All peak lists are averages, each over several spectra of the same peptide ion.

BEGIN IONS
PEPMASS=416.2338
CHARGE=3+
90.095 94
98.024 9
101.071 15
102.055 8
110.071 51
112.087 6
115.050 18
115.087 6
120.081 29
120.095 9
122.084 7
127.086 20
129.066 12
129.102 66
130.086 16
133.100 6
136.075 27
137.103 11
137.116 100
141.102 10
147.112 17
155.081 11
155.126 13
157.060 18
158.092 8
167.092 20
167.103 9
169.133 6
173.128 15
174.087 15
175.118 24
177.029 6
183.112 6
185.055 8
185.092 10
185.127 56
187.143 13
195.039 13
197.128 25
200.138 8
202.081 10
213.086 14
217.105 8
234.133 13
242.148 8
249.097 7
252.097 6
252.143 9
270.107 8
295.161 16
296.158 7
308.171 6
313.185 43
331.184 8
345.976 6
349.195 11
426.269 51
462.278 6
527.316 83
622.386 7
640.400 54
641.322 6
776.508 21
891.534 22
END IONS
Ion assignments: y1 = 185.127; y2 = 313.185; y3 = 426.269; y4 = 527.316; y5 = 640.400; y6 = 776.508; y7 = 891.534; b2 = 202.081; y2-NH3 = 296.158; y5-H2O = 622.386; b2-NH3 = 185.055; a2 = 174.087; internal-GPD = 270.107; internal-PDK(+8) = 349.195; internal-PDK(+8)L = 462.278; imm(Q) = 101.071
Interpretation: NSGPDK(+8)LTLQR(+10)
Certainty: high
Mods: a heavy SILAC label on K6 and a heavy SILAC label on R11; Bonds covered: 8 of 10; Protein match: Translation initiation factor IF-2 (infB, P0A705); Residues: 53-63; Organism: Escherichia coli; Residues whose order the peaks leave open: N1-S2, G3-P4

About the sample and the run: The sample derives from Escherichia coli. Fragmentation was carried out by HCD.